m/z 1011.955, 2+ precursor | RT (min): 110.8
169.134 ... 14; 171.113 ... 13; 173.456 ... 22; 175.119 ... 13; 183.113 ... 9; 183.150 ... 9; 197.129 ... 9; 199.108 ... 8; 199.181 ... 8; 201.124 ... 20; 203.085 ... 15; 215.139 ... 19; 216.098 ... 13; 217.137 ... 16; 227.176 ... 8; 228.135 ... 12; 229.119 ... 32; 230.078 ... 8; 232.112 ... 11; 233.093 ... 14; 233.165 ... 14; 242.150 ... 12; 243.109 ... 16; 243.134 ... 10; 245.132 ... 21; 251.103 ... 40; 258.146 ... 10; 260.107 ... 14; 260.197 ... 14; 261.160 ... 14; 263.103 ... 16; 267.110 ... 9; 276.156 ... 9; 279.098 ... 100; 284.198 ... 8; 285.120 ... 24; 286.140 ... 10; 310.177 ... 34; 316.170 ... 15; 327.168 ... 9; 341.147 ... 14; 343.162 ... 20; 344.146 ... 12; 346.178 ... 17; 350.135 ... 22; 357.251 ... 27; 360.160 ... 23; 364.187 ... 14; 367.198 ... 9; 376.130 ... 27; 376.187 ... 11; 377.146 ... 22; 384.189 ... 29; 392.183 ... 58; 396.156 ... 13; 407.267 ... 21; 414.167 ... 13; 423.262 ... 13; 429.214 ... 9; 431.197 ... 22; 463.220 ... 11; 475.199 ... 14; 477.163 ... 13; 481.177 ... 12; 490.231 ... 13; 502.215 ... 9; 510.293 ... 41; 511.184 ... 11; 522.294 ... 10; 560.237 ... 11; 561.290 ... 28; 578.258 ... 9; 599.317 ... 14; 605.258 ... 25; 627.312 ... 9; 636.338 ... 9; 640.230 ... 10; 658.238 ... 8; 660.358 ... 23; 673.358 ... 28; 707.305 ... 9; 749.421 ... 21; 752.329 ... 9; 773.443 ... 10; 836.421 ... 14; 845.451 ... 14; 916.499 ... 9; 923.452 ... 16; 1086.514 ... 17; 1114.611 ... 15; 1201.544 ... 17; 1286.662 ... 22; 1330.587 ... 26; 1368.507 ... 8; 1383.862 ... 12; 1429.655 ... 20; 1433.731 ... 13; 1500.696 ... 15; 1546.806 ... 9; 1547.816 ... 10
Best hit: YDLMAVEDYSYYSLYK
Probability: 99%
Modified residues: none; Matched intensity: 33%; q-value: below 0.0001; Protein's organism: Fusobacterium nucleatum
What each peak is: 279.10 is b2; 392.18 is b3; 510.29 is y4; 251.10 is a2; 310.18 is y2; 673.36 is y5; 1330.59 is y10; 360.16 is DLM internal; 431.20 is DLMA internal; 1429.66 is y11; 1086.51 is y8; 1201.54 is y9; 923.45 is y7; 1500.70 is y12; 316.17 is LMA internal; 364.19 is a3; 836.42 is y6; 414.17 is YSY internal; 423.26 is y3; 396.16 is YSY-H2O internal; 344.15 is VED internal

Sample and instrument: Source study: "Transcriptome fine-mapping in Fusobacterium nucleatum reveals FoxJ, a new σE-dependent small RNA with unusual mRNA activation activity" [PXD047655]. Taxon: Fusobacterium nucleatum subsp. nucleatum ATCC 23726. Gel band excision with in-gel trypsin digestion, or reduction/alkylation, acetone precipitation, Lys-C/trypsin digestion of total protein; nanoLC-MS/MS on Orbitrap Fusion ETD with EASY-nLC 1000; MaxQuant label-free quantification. Experimental condition: strain: ATCC 23726; material: cells; genome: NZ_CP028109.1. Protease: trypsin. The mass spectrometer used was Orbitrap Fusion, with HCD as the fragmentation method.